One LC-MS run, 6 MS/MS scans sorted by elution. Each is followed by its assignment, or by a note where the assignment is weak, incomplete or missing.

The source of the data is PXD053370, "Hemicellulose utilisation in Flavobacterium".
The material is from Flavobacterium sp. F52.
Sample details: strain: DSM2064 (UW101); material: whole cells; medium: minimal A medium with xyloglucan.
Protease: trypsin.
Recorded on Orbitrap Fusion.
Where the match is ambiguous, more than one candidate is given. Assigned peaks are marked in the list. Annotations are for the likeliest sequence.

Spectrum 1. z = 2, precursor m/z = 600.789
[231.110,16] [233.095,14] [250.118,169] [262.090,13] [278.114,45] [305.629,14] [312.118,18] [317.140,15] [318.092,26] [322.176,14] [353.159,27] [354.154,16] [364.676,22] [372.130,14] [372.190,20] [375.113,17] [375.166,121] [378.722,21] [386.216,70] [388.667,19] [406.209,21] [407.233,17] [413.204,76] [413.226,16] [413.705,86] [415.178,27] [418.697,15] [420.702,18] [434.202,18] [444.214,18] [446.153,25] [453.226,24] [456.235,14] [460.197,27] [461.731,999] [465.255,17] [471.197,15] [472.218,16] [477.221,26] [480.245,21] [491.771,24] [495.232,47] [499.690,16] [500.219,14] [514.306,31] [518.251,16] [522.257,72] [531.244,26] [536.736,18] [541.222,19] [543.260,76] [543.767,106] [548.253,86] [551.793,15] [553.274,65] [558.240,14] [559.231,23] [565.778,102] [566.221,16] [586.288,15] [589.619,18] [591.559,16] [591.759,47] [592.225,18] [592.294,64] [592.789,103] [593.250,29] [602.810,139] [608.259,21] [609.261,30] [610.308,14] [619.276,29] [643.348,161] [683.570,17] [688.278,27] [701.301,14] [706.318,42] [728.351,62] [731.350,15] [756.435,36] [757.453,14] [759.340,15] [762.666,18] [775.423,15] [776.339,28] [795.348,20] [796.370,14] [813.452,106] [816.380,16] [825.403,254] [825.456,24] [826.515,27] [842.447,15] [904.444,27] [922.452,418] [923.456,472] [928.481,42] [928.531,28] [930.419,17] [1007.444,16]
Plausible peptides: unknown
Part of the spectrum fits: NYPPGQHGMAK, 2+, precursor 600.28. Ions: b2+ 278.114, b3+ 375.166, y4+ 406.209, b4+ 472.218, y7+ 728.351, y8+ 825.403, y9+ 922.452

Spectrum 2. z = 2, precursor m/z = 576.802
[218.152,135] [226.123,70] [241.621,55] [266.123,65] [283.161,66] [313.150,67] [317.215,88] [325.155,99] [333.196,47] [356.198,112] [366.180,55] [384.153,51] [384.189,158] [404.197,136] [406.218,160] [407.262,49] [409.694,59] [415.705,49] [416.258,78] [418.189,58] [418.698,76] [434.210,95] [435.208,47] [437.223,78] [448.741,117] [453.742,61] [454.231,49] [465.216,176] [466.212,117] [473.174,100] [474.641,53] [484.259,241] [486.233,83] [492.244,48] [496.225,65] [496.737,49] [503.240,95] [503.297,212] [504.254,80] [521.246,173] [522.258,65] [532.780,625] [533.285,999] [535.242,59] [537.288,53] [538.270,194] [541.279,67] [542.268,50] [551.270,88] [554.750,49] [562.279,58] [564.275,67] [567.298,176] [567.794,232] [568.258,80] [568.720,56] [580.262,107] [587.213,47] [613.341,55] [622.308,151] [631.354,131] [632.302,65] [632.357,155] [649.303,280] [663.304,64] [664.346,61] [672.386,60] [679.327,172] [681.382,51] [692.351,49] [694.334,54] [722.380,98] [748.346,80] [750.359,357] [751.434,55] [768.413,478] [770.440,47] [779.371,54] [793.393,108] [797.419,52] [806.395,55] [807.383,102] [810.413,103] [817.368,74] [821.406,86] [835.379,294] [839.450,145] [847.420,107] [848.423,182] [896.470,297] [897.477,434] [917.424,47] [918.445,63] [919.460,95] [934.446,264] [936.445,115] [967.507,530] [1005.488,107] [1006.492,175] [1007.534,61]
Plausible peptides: no confident match
Part of the spectrum fits: SPAGAHQWVAK, 2+, precursor 576.30. Ions: b4+ 313.150, b5+ 384.189, y4+ 503.297, b6+ 521.246, y5+ 631.354, b7+ 649.303, y6+ 768.413, b8+ 835.379, y7+ 839.450, y8+ 896.470, b9+ 934.446, y9+ 967.507, b10+ 1005.488

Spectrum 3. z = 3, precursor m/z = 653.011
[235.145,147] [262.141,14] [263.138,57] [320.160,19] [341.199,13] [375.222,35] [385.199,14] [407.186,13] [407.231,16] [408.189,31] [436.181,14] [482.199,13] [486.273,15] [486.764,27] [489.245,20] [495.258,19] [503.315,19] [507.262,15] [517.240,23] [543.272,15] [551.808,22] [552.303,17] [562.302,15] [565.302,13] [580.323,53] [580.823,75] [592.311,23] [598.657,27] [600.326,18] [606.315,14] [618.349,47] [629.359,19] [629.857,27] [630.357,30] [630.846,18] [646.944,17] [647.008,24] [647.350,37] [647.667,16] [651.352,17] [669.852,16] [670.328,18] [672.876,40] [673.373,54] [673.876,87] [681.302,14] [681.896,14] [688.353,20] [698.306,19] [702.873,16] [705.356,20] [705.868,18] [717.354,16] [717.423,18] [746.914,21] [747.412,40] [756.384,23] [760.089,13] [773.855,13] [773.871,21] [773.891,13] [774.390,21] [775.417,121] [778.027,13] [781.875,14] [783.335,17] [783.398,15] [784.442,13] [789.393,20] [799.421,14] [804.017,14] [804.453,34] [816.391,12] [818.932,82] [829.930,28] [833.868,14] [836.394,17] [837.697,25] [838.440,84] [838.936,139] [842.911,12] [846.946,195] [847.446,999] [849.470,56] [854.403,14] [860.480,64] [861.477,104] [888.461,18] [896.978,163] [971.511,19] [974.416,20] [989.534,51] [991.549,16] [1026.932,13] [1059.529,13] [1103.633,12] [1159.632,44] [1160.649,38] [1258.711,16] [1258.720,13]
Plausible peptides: no peptide assigned
Part of the spectrum fits: YVGSGFSVGLQGSVNKIDK, 3+, precursor 652.34. Ions: y2+ 262.141, b2+ 263.138, b3+ 320.160, y3+ 375.222, y4+ 503.315, b9+ 854.403, y8+ 860.480

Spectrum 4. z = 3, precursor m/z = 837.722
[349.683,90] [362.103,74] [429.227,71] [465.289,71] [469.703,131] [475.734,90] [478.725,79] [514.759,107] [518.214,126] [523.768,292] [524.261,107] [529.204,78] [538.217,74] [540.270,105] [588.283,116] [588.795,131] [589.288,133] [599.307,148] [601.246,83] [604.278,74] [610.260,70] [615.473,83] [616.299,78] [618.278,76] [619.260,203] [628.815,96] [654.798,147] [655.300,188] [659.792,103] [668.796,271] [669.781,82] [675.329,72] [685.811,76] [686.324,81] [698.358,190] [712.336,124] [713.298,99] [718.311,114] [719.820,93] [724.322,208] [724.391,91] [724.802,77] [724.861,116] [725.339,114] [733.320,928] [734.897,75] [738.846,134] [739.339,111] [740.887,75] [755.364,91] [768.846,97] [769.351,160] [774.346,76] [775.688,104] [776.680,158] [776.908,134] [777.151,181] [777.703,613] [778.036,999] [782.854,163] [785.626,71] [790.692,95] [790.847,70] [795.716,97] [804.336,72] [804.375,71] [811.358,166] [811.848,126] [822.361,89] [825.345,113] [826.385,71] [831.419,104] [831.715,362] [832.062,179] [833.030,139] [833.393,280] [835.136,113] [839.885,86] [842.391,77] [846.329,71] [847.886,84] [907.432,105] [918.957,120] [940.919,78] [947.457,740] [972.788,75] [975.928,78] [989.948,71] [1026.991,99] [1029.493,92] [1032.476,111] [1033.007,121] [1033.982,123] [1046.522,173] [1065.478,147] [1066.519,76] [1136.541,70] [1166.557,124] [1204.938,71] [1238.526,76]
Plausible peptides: unassigned

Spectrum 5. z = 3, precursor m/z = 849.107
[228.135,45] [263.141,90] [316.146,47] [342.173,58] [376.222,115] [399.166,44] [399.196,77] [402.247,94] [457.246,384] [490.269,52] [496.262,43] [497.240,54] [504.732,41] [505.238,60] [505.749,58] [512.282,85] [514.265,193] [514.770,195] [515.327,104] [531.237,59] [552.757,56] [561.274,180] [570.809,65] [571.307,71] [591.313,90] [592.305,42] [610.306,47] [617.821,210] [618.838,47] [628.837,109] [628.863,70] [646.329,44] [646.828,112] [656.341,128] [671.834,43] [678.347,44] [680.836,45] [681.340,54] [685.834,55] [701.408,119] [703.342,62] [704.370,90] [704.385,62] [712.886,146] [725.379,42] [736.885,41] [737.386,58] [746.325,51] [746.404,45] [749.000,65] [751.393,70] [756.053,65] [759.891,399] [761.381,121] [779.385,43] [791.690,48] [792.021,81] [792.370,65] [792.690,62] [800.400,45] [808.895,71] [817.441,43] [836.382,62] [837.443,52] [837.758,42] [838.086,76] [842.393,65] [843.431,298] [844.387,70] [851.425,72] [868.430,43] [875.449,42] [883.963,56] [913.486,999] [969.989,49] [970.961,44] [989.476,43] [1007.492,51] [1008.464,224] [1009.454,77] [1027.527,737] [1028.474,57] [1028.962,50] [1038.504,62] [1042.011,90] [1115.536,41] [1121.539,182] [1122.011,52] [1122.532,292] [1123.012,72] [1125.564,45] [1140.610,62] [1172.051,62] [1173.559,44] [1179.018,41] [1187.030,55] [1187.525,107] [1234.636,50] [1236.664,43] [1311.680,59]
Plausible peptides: no peptide assigned
Part of the spectrum fits: YVINTSTNNIIGNINPDWIGGIR, 3+, precursor 848.78. Ions: b2+ 263.141, b3+ 376.222, y4+ 402.247, b4+ 490.269, y5+ 515.327, b5+ 591.313, b6+ 678.347, y6+ 701.408, y8+ 913.486, y9+ 1027.527, y10+ 1140.610, y12+ 1311.680

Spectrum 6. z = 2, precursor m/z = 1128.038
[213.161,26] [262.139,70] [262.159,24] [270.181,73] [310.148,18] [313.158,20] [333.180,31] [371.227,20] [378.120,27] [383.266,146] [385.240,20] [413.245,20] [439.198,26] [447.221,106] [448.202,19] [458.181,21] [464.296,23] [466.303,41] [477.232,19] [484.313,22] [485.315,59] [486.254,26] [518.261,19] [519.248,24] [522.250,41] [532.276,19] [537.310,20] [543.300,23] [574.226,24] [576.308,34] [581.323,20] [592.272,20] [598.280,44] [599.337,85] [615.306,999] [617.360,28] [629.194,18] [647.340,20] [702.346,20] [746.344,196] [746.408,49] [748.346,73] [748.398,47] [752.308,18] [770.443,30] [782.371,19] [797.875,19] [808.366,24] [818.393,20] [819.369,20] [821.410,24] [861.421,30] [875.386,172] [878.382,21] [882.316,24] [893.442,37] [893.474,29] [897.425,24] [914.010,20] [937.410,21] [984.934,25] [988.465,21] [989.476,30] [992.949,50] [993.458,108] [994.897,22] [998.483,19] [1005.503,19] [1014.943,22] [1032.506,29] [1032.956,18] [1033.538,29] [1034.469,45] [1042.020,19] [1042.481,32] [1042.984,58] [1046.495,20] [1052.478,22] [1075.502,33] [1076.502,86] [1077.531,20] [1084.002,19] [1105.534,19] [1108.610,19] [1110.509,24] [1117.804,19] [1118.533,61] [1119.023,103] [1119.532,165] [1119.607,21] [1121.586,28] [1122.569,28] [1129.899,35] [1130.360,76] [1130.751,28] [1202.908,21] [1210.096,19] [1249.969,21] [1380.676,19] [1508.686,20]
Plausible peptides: unknown
Part of the spectrum fits: VAVLTDFDGNFSIEMPANADK, 2+, precursor 1127.54. Ions: y2+ 262.139, b3+ 270.181, y3+ 333.180, b4+ 383.266, y4+ 447.221, b5+ 484.313, b6+ 599.337, y6+ 615.306, b7+ 746.408, b10+ 1032.506, y10+ 1075.502